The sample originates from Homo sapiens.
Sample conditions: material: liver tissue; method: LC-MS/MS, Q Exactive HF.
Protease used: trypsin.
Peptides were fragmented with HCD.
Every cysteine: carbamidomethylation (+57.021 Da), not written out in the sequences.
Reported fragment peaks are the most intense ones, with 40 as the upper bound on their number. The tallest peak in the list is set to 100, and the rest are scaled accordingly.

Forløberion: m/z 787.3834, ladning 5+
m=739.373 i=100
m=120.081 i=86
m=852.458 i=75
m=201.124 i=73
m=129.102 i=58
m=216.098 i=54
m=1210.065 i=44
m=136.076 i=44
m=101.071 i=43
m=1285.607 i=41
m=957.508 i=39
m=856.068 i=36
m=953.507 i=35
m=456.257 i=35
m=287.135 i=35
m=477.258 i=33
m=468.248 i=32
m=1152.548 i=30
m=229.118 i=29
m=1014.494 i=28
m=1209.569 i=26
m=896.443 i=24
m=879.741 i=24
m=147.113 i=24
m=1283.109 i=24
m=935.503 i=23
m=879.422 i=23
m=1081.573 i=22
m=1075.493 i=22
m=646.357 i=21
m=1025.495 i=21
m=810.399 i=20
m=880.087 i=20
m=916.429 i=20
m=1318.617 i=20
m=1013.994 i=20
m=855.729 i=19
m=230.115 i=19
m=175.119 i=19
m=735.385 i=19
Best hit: DLARPGEITQSQAFDFEFTHVEKPYESYTGQNVK isolated at M+1, probability 0.90
PTMs: none
Formula: C176H259N45O58
Calculated monoisotopic mass: 3930.8701 Da
Bond coverage: 15 of 33
From protein: Vacuolar protein sorting-associated protein 26B (VPS26B, Q4G0F5)
Order not fixed by the main ion series: D1-L2, A3-R4, P5-E7, S11-Q12, D15-E17, F18-K23, P24-Y25, S27-Y28, T29-V33
Peaks accounted for:
m=739.373 i=100 <b7>
m=120.081 i=86 <imm. F>
m=852.458 i=75 <b8>
m=201.124 i=73 <a2>
m=129.102 i=58 <y1-H2O>
m=216.098 i=54 <internal QS>
m=1210.065 i=44 <y20(2+) M+1>
m=136.076 i=44 <imm. Y>
m=101.071 i=43 <imm. Q>
m=1285.607 i=41 <y11>
m=957.508 i=39 <unknown>
m=856.068 i=36 <y21(3+) M+1>
m=953.507 i=35 <b9>
m=456.257 i=35 <b4>
m=287.135 i=35 <internal SQA>
m=477.258 i=33 <b9(2+)>
m=468.248 i=32 <b9-H2O(2+)>
m=1152.548 i=30 <unknown>
m=229.118 i=29 <b2>
m=1014.494 i=28 <y17(2+) M+1>
m=1209.569 i=26 <y20(2+)>
m=896.443 i=24 <y8>
m=879.741 i=24 <unknown>
m=147.113 i=24 <y1>
m=1283.109 i=24 <y21(2+)>
m=935.503 i=23 <b9-H2O>
m=879.422 i=23 <y22(3+)>
m=1081.573 i=22 <b10>
m=1075.493 i=22 <unknown>
m=646.357 i=21 <y6>
m=1025.495 i=21 <y9>
m=810.399 i=20 <unknown>
m=880.087 i=20 <unknown>
m=916.429 i=20 <unknown>
m=1318.617 i=20 <y22(2+)>
m=1013.994 i=20 <y17(2+)>
m=855.729 i=19 <y21(3+)>
m=230.115 i=19 <internal TQ>
m=175.119 i=19 <unknown>
m=735.385 i=19 <unknown>